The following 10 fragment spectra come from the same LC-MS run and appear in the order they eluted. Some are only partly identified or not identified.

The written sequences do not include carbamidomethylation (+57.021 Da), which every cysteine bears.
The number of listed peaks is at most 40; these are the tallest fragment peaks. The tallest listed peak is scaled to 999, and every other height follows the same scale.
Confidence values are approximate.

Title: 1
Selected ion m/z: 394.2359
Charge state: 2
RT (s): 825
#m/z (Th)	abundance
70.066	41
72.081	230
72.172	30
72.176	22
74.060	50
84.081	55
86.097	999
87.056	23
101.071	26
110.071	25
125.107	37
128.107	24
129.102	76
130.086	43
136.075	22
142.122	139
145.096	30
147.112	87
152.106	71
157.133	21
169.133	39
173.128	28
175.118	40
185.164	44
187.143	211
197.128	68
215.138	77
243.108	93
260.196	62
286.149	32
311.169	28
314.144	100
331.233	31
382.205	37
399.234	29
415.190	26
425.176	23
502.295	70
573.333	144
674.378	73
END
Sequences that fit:
  LTAGNALK - 99%
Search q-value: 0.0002
From protein: Molybdopterin-synthase adenylyltransferase (thiF, A0A0K2GCY6)
Protein positions: 109-116
Taxon: Nitrospira moscoviensis
Residues whose order the peaks leave open: G4-N5
Assigned peaks: 74.06 -> immonium T, 84.08 -> immonium K-NH3, 86.10 -> immonium L/I, 87.06 -> immonium N, 129.10 -> y1-H2O, 130.09 -> y1-NH3, 147.11 -> y1, 187.14 -> a2, 197.13 -> b2-H2O, 215.14 -> b2, 243.11 -> internal AGN, 260.20 -> y2, 314.14 -> internal AGNA, 331.23 -> y3, 502.30 -> y5, 573.33 -> y6, 674.38 -> y7

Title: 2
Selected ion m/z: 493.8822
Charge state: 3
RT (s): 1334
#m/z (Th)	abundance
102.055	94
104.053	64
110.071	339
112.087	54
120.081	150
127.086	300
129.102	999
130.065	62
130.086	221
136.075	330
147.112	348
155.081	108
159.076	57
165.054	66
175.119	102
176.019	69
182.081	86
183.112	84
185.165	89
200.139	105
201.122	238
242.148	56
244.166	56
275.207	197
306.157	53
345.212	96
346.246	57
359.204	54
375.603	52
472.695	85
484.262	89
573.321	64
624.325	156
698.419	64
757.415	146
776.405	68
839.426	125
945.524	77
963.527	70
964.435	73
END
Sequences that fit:
  GPDGDNHYPWGHK - 90%
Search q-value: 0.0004
From protein: Sulfatase-modifying factor enzyme-like domain-containing protein (NITMOv2_0132, A0A0K2G7I8)
Protein positions: 133-145
Taxon: Nitrospira moscoviensis
Residues whose order the peaks leave open: G1-P2, D3-Y8, P9-H12
Assigned peaks: 110.07 -> immonium H, 127.09 -> a2, 129.10 -> y1-H2O, 130.09 -> y1-NH3, 136.08 -> immonium Y, 147.11 -> y1, 155.08 -> b2, 624.33 -> y5

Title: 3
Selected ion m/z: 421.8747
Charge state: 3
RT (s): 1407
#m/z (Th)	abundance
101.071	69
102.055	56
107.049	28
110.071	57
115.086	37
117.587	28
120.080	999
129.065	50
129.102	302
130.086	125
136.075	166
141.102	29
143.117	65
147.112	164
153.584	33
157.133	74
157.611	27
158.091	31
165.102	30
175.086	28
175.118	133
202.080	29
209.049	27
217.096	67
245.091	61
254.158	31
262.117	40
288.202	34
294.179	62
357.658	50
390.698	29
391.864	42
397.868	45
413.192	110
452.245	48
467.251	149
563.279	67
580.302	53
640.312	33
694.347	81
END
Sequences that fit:
  TNDPRPMTGFK - 90%
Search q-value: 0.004
From protein: Putative lactoylglutathione lyase (NITMOv2_0524, A0A0K2G7Q7)
Protein positions: 2-12
Taxon: Nitrospira moscoviensis
Residues whose order the peaks leave open: T1-D3, P4-M7, T8-G9
Assigned peaks: 120.08 -> immonium F, 129.10 -> y1-H2O, 130.09 -> y1-NH3, 147.11 -> y1, 294.18 -> y2, 452.25 -> y4, 467.25 -> y8++

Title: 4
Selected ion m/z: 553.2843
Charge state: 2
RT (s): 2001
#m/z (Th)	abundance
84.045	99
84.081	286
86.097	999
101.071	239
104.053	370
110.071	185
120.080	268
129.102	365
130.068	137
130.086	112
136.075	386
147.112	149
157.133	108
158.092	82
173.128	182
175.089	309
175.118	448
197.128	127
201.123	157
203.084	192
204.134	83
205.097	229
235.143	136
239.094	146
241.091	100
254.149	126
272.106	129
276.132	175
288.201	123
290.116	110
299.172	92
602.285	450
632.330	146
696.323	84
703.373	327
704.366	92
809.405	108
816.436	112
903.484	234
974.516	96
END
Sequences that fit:
  MASLAQSEIR - 99%
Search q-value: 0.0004
From protein: Aminotransferase (NITMOv2_4823, A0A0K2GJS5)
Protein positions: 9-18
Taxon: Nitrospira moscoviensis
Residues whose order the peaks leave open: S7-E8
Assigned peaks: 84.05 -> immonium E-H2O, 86.10 -> immonium L/I, 101.07 -> immonium Q, 104.05 -> immonium M, 158.09 -> y1-NH3, 173.13 -> internal SL-CO, 175.09 -> a2, 175.12 -> y1, 201.12 -> internal SL, 203.08 -> b2, 272.11 -> b3-H2O, 288.20 -> y2, 290.12 -> b3, 602.29 -> b6, 632.33 -> y5, 703.37 -> y6, 903.48 -> y8, 974.52 -> y9

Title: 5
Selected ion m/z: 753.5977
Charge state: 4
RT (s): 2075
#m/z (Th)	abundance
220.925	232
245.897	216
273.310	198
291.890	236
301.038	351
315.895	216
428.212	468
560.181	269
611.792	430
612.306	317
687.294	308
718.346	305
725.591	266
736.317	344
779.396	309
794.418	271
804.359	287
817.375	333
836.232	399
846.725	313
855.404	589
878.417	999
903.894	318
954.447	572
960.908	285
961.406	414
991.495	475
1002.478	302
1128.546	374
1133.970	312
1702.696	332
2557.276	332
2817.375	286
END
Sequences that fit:
  DSGTIKPAAIHNGEGTCHYFHQTENAR - 60%
  something else - 40%
Assigned peaks: 428.21 -> y7++, 718.35 -> y6, 846.73 -> y22+++, 855.40 -> y7, 903.89 -> y15++, 960.91 -> y16++, 961.41 -> y16++ M+1, 1002.48 -> y8

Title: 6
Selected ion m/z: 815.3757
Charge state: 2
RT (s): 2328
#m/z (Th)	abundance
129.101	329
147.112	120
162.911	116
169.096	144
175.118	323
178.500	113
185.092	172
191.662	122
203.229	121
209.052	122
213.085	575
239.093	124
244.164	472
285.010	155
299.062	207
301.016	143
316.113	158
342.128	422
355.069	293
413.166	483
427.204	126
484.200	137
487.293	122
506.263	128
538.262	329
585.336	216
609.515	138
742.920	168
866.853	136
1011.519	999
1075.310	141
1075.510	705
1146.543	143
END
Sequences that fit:
  AAPDEAPSDM(ox)AAAAGLR - 90%
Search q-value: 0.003
From protein: 3-oxoacyl-[acyl-carrier-protein] synthase 3 (fabH, A0A0K2G958)
Protein positions: 46-62
Taxon: Nitrospira moscoviensis
Residues whose order the peaks leave open: A1-E5, P7-A12, A13-L16
Assigned peaks: 175.12 -> y1, 316.11 -> internal DEA, 342.13 -> internal PDE, 413.17 -> internal APDE, 484.20 -> b5, 487.29 -> y5, 506.26 -> y11-CH4SO++, 538.26 -> y11++, 1011.52 -> y11-CH4SO, 1075.51 -> y11, 1146.54 -> y12

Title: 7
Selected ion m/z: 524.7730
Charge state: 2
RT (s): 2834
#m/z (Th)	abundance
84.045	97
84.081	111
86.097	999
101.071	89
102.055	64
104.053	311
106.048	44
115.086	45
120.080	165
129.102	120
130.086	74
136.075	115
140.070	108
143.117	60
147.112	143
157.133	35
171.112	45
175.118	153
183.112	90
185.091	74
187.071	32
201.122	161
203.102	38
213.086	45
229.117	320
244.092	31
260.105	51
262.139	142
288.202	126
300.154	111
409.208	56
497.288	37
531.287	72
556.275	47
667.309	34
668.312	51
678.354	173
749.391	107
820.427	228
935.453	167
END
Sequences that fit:
  IDAAFNELR - 99%
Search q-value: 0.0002
From protein: HEAT repeat domain-containing protein (NITMOv2_4497, A0A0K2GIV6)
Protein positions: 192-200
Taxon: Nitrospira moscoviensis
Residues whose order the peaks leave open: N6-E7
Assigned peaks: 84.05 -> immonium E-H2O, 86.10 -> immonium L/I, 102.06 -> immonium E, 120.08 -> immonium F, 175.12 -> y1, 187.07 -> internal DA, 201.12 -> a2, 229.12 -> b2, 244.09 -> internal NE, 288.20 -> y2, 300.15 -> b3, 531.29 -> y4, 678.35 -> y5, 749.39 -> y6, 820.43 -> y7, 935.45 -> y8

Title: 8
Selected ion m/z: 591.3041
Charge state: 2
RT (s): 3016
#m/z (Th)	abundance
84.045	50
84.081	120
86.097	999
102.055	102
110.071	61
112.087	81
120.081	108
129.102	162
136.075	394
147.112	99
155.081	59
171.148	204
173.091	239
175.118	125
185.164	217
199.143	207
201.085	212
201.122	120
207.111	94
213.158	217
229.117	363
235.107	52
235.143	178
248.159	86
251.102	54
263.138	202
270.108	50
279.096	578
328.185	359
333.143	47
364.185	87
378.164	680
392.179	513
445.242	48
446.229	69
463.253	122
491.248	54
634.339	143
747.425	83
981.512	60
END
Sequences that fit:
  AESFLGESITK - 99%
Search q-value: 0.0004
From protein: Chaperone protein DnaK (dnaK, A0A0K2GIK4)
Protein positions: 123-133
Taxon: Nitrospira moscoviensis
Residues whose order the peaks leave open: A1-E2, S3-F4, G6-I9
Assigned peaks: 84.05 -> immonium E-H2O, 84.08 -> immonium K-NH3, 86.10 -> immonium L/I, 102.06 -> immonium E, 120.08 -> immonium F, 129.10 -> y1-H2O, 147.11 -> y1, 173.09 -> a2, 201.09 -> b2, 248.16 -> y2, 270.11 -> b3-H2O, 634.34 -> y6, 747.43 -> y7, 981.51 -> y9

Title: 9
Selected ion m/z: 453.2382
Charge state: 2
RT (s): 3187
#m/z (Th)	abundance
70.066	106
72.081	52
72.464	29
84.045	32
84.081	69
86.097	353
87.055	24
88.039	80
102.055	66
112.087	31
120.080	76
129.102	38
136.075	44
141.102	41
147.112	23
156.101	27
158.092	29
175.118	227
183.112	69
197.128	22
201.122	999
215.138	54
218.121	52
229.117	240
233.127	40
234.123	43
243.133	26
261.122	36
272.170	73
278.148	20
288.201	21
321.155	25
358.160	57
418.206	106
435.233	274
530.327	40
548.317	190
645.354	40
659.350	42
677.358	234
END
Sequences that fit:
  DLELPYR - 98%
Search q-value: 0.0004
From protein: Serine--tRNA ligase (serS, A0A0K2GAW0)
Protein positions: 311-317
Taxon: Nitrospira moscoviensis
Residues whose order the peaks leave open: D1-L2, P5-Y6
Assigned peaks: 70.07 -> immonium P, 84.05 -> immonium E-H2O, 86.10 -> immonium L/I, 88.04 -> a1, 102.06 -> immonium E, 112.09 -> immonium R-NH3, 136.08 -> immonium Y, 158.09 -> y1-NH3, 175.12 -> y1, 201.12 -> a2, 215.14 -> internal LE-CO, 229.12 -> b2, 233.13 -> internal PY-CO, 243.13 -> internal LE, 261.12 -> internal PY, 321.16 -> y2-NH3, 358.16 -> b3, 418.21 -> y3-NH3, 435.23 -> y3, 548.32 -> y4, 659.35 -> y5-H2O, 677.36 -> y5

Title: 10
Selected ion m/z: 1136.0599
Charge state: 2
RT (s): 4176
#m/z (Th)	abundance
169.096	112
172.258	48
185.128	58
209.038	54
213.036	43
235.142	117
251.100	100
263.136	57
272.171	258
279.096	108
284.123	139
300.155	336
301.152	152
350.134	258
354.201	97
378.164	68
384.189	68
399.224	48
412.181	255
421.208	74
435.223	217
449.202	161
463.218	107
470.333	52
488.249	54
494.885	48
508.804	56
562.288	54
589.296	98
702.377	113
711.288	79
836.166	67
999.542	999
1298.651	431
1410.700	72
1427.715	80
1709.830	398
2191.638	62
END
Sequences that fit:
  IADYVPADQPSDPSLLTSEPR - 99%
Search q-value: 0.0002
From protein: TPM domain-containing protein (NITMOv2_3680, A0A0K2GHH3)
Protein positions: 29-49
Taxon: Nitrospira moscoviensis
Residues whose order the peaks leave open: I1-A2, P6-Q9, P10-D12, P13-L15, S18-E19, P20-R21
Assigned peaks: 169.10 -> internal PA, 185.13 -> b2, 235.14 -> internal YV-CO, 251.10 -> internal DY-CO, 263.14 -> internal YV, 272.17 -> y2, 279.10 -> internal DY, 284.12 -> internal PAD, 300.16 -> b3, 350.13 -> internal ADY, 378.16 -> internal DYV, 384.19 -> y3-NH3, 412.18 -> internal PADQ, 435.22 -> a4, 449.20 -> internal ADYV, 463.22 -> b4, 488.25 -> y4, 562.29 -> b5, 589.30 -> y5, 702.38 -> y6, 999.54 -> y9, 1298.65 -> y12, 1709.83 -> y16

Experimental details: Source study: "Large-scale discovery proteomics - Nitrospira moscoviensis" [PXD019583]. Biological source: Nitrospira moscoviensis. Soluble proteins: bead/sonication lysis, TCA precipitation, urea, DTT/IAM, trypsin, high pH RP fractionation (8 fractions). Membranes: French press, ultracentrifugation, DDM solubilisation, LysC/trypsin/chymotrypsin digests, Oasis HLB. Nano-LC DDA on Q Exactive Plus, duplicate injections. Sample conditions: run type: fraction series; strain: M-1; genome: NZ_CP011801.1; material: cells; medium: NOB mineral salts medium with nitrite; setting: membrane bioreactor, steady state; extract: soluble protein fraction, high pH reversed-phase fractionated; fraction: high pH fraction 3. Protein digestion was performed with trypsin.